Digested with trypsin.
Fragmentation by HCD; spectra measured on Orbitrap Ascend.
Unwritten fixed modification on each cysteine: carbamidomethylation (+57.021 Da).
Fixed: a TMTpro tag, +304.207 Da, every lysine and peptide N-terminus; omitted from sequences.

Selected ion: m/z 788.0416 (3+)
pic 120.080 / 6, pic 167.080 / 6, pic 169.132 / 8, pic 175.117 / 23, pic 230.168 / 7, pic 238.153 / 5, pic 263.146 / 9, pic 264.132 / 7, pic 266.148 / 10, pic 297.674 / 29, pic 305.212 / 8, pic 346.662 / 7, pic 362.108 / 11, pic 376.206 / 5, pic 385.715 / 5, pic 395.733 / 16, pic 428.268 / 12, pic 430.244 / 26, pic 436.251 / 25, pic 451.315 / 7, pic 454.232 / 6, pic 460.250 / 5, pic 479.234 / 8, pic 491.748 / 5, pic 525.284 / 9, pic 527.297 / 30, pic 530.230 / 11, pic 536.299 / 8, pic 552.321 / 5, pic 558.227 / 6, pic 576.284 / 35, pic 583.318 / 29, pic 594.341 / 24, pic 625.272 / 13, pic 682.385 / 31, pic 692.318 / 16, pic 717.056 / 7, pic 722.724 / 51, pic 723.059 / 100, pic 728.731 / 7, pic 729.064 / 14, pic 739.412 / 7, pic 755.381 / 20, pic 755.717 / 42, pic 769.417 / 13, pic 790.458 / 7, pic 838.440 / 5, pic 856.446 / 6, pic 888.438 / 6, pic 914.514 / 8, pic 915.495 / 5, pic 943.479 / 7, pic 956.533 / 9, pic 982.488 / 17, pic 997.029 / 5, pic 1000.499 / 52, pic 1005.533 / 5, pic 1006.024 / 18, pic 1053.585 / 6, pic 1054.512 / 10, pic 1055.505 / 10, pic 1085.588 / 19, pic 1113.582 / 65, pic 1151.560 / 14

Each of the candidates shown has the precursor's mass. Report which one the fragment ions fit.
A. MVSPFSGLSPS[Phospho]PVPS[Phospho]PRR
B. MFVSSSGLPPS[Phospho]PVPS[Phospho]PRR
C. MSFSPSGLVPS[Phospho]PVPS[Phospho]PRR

Option B: MFVSSSGLPPS[Phospho]PVPS[Phospho]PRR. How many b and y ions match? 6 for A, 14 for B and 6 for C.

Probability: 99%
Fragment ions:
| m/z | ion |
|---|---|
| 120.080 | immonium F |
| 175.117 | y1+ |
| 297.674 | y5-H3PO4++ |
| 305.212 | intact tag |
| 346.662 | y5++ |
| 362.108 | int(PPS[Phospho]) |
| 395.733 | y7-H3PO4++ |
| 428.268 | y3+ |
| 436.251 | b1+ |
| 479.234 | y8-H3PO4++ |
| 558.227 | int(PPS[Phospho]PV) |
| 576.284 | y10-H3PO4++ |
| 583.318 | b2+ |
| 594.341 | y5-H3PO4+ |
| 625.272 | y10++ |
| 682.385 | b3+ |
| 692.318 | y5+ |
| 755.381 | prec-H3PO4+++ |
| 755.717 | prec-H3PO4+++ 13C |
| 769.417 | b4+ |
| 790.458 | y7-H3PO4+ |
| 838.440 | b5-H2O+ |
| 856.446 | b5+ |
| 888.438 | y7+ |
| 943.479 | b6+ |
| 982.488 | b7-H2O+ |
| 1000.499 | b7+ |
| 1054.512 | y9-H3PO4+ |
| 1085.588 | a8+ |
| 1113.582 | b8+ |
| 1151.560 | y10-H3PO4+ |